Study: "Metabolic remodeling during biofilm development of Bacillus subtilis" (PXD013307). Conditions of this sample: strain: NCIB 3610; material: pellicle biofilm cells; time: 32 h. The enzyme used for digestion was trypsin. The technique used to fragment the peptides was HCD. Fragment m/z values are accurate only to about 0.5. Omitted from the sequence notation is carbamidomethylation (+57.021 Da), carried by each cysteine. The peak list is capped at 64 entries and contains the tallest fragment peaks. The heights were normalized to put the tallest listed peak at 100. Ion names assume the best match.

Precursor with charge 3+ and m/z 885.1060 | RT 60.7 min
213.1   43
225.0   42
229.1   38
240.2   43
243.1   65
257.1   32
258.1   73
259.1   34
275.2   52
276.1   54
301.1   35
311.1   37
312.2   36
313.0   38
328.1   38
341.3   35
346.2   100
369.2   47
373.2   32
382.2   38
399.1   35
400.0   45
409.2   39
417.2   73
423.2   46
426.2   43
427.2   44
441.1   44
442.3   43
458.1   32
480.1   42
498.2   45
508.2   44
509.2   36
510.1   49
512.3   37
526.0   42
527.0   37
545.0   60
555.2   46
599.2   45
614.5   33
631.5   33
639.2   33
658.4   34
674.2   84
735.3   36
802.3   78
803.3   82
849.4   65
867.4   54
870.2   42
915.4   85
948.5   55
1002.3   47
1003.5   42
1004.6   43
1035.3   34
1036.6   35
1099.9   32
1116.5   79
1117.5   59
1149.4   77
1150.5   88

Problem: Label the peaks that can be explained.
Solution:
346.2  y3
915.4  y8
674.2  y6
1116.5  y10
802.3  y7
1149.4  b10
417.2  y4
849.4  b7
545.0  y5
1117.5  y10 M+1
948.5  b8
275.2  y2
1002.3  y9
427.2  b4
225.0  b2
870.2  b15++
1035.3  b9

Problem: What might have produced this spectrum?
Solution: [Gln->pyro-Glu]-QLDSVWHVSNLFQNSLQEQAAQK
Chance of being right: 0.99

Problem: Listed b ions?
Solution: b2, b4, b7, b8, b9, b10 and b15.

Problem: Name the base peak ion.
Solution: Peak m/z 346.2 -> y3: the last 3 residues (AQK), charge 1+.